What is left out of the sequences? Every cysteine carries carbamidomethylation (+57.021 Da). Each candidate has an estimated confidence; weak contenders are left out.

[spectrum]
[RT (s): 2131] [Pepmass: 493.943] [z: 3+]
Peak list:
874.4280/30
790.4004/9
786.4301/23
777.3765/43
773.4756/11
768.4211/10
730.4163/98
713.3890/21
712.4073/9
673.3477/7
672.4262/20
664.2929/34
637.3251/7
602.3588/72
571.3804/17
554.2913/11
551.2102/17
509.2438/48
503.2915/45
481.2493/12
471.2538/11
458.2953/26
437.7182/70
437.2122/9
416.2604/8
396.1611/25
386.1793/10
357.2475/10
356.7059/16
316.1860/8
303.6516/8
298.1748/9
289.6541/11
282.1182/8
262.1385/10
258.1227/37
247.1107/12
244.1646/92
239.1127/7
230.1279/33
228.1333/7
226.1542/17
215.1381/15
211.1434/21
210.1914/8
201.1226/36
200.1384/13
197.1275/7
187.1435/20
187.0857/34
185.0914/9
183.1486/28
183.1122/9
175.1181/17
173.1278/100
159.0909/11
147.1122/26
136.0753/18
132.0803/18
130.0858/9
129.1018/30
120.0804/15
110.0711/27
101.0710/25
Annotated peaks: immonium H 110.0711, y1-H2O 129.1018, y1-NH3 130.0858, y1 147.1122, y2-H2O 226.1542, y2 244.1646, b3 282.1182, internal TTI-H2O 298.1748, b6++ 303.6516, internal TTI 316.1860, y3 357.2475, b4 396.1611, y4 458.2953, a5 481.2493, b5 509.2438, y5 571.3804, y6 672.4262, y7 773.4756
Likeliest peptide: GSHNLPTTTITLPK
Estimated confidence: 99%
Modified residues: none | Calculated monoisotopic mass: 1478.8093 Da | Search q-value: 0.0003 | Protein match: Ganglioside GM2 activator-like (LOC116307943, A0A6P8J8N3) | Location: 122-135 | Observed mass: 1478.807 Da

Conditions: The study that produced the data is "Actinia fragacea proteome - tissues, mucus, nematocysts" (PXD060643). The sample was obtained from Actinia fragacea. Protease: trypsin. Instrument and fragmentation method: Q Exactive HF, HCD.